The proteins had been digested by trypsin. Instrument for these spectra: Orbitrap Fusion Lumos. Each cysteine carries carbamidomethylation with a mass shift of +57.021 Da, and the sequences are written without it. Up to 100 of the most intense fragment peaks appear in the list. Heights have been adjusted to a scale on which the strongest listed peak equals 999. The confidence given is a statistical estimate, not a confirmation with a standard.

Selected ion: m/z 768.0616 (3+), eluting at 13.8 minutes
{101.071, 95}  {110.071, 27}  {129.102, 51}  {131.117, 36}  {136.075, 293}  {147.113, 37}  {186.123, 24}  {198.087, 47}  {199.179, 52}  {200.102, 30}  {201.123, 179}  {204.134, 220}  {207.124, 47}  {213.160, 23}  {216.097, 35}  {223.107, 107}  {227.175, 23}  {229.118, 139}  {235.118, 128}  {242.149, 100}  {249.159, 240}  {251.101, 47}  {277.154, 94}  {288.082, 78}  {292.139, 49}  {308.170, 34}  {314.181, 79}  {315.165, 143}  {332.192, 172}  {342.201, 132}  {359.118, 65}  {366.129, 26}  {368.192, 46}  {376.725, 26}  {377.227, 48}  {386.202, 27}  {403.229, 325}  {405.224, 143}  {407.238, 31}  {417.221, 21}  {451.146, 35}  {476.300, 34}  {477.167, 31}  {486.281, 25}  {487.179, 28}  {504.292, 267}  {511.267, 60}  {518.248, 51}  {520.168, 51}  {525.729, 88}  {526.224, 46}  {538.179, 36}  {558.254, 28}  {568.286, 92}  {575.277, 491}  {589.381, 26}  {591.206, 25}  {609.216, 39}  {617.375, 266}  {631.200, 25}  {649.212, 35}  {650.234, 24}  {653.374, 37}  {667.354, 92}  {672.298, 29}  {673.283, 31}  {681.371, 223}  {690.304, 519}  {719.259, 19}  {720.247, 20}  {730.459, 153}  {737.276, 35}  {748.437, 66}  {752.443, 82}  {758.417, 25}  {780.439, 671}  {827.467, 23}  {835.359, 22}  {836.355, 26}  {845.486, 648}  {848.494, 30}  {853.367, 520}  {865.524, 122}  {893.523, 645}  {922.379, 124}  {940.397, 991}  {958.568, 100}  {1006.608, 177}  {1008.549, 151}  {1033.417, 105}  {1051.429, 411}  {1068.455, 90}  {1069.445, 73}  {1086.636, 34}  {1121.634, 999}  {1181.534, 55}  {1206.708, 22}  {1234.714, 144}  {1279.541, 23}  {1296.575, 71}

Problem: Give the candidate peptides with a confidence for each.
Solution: IYPHGLVLLDLQSYDGDAQGK
Conf.: 99%
Could also be: nothing close

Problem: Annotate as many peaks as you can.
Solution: 1121.634 = b10, 940.397 = y9, 780.439 = b7, 893.523 = b8, 853.367 = y8, 690.304 = y7, 575.277 = y6, 1051.429 = y10-NH3, 403.229 = y4, 136.075 = imm. Y, 504.292 = int(PHGLV), 617.375 = int(PHGLVL), 249.159 = a2, 681.371 = b6, 204.134 = y2, 201.123 = int(LD-CO), 1006.608 = b9, 332.192 = y3, 1234.714 = b11, 315.165 = y3-NH3, 405.224 = int(PHGL), 229.118 = int(LD), 342.201 = int(LLD), 235.118 = int(PH), 865.524 = a8, 223.107 = int(SY-CO), 242.149 = int(LQ), 101.071 = imm. Q, 277.154 = b2, 568.286 = b5, 1068.455 = y10, 525.729 = y10-H2O(2+), 752.443 = a7, 314.181 = y3-H2O, 288.082 = int(DGD), 1296.575 = y12, 359.118 = int(DGDA), 511.267 = b4, 1181.534 = y11, 199.179 = int(LL-CO), 129.102 = y1-H2O, 292.139 = int(PHG), 251.101 = int(SY), 198.087 = int(QS-H2O), 207.124 = int(PH-CO), 526.224 = y10-NH3(2+), 147.113 = y1, 653.374 = a6, 216.097 = int(QS), 451.146 = int(YDGD), 308.170 = int(HGL), 673.283 = y7-NH3, 407.238 = int(HGLV), 200.102 = int(AQ), 672.298 = y7-H2O, 558.254 = y6-NH3, 386.202 = y4-NH3, 110.071 = imm. H, 366.129 = int(SYD), 186.123 = y2-H2O, 227.175 = int(LL), 213.160 = int(LV), 1279.541 = y12-NH3, 835.359 = y8-H2O

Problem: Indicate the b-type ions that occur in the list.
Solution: b2, b4, b5, b6, b7, b8, b9, b10 and b11.

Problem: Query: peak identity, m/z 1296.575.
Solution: m/z 1296.575 is due to y12, that is, the last 12 residues (DLQSYDGDAQGK), charge 1+.

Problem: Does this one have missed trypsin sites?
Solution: Missed sites: 0.